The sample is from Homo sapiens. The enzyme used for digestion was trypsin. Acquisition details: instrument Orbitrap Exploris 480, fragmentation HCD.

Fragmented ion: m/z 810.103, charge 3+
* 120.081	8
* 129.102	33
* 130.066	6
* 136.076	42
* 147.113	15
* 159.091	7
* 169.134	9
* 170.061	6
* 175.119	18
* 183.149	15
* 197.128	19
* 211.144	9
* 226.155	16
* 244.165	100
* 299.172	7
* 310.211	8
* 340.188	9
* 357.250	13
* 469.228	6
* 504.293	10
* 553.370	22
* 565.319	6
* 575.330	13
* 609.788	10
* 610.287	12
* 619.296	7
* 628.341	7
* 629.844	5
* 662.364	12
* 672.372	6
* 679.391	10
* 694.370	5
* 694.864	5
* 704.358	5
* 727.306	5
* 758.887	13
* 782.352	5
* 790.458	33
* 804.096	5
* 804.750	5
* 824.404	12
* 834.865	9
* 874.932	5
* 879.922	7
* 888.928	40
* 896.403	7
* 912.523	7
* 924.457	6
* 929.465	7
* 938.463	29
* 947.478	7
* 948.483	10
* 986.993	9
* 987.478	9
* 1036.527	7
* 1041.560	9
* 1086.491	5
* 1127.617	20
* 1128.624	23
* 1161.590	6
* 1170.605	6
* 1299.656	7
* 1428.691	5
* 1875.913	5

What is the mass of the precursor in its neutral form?
In daltons, 2427.287, from (m/z − 1.00728) × 3.

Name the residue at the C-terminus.
Lysine, i.e. K.

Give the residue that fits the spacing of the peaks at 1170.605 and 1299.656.
The two peaks differ by 129.051; this matches glutamate (E), residue mass 129.043.

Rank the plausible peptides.
TRFVASKPLEEEEMEVPVLPK, 90%

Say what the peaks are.
  120.081 Imm-F
  129.102 y1-H2O+
  147.113 y1+
  169.134 internal VP-CO
  183.149 internal PL-CO
  197.128 internal VP
  211.144 internal PL
  226.155 y2-H2O+
  244.165 y2+
  310.211 internal PVL
  340.188 internal PLE
  357.250 y3+
  469.228 internal PLEE
  504.293 b4+
  553.370 y5+
  565.319 b10++
  575.330 b5+
  629.844 b11++
  662.364 b6+
  694.370 b12++
  758.887 b13++
  790.458 b7+
  804.096 parent-H2O+++
  824.404 b14++
  879.922 b15-H2O++
  888.928 b15++
  912.523 y8+
  929.465 b16-H2O++
  938.463 b16++
  986.993 b17++
  1036.527 b18++
  1041.560 y9+
  1170.605 y10+
  1299.656 y11+
  1428.691 y12+
  1875.913 b16+

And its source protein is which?
Nuclear pore complex protein Nup153 (NUP153, P49790), residues 454 to 474.

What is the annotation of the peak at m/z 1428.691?
Peak at m/z 1428.691, assigned y12+: the last 12 residues (EEEEMEVPVLPK), charge 1+.

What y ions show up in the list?
y1, y2, y3, y5, y8, y9, y10, y11 and y12.